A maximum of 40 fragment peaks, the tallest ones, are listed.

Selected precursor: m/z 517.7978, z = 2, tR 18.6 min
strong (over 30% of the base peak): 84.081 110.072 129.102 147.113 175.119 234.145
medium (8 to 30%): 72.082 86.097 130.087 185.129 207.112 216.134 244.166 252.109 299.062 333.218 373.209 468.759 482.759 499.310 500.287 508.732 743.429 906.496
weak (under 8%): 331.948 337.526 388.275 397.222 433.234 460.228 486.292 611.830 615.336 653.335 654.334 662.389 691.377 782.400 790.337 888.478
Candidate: KYKELPEK
Posterior probability: 0.99
Next best: none found
Theoretical neutral mass: 1033.5808 Da | Bond coverage: 6 of 7 | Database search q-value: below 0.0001 | Species: Mus musculus | Neutral mass: 1033.581 Da | Order taken from the database: P6-E7
Assigned peaks: immonium K-NH3 (84.081), immonium L/I (86.097), y(1)-H2O (129.102), y(1)-NH3 (130.087), y(1) (147.113), y(3) (373.209), y(4) (486.292), y(5) (615.336), b(5) (662.389), y(6) (743.429), b(7) (888.478), y(7) (906.496)

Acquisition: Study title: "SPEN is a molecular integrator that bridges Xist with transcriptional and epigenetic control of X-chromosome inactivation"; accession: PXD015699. Sample from Mus musculus. Experimental condition: material: nuclear extract; extract: GFP-trap immunoprecipitate. For digestion, trypsin was used. The spectra come from Q Exactive HF-X, and fragmentation was by HCD.